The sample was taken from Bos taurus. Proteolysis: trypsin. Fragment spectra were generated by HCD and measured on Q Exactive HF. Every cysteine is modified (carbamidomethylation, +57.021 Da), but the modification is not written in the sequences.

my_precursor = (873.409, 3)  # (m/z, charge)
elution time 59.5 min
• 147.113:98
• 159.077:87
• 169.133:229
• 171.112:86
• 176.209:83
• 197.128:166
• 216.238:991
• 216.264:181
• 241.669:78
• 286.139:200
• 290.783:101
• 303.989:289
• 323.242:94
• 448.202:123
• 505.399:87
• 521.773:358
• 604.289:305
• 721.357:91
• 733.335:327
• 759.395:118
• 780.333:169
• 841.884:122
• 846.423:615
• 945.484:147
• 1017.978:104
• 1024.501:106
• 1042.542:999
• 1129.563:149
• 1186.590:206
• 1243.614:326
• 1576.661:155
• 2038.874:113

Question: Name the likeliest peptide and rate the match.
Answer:
- LGDANNFHYTNQGGSPVIEGVDDAK | secure

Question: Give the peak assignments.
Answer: 147.113 y1 | 169.133 internal PV-CO | 171.112 b2 | 197.128 internal PV | 286.139 b3 | 448.202 y4 | 521.773 y10^2 | 604.289 y6 | 733.335 y7 | 780.333 b15-NH3^2 | 846.423 y8 | 945.484 y9 | 1042.542 y10 | 1129.563 y11 | 1186.590 y12 | 1243.614 y13 | 1576.661 b15

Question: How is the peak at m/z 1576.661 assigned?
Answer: m/z 1576.661 = b15; the first 15 residues (LGDANNFHYTNQGGS), charge 1+.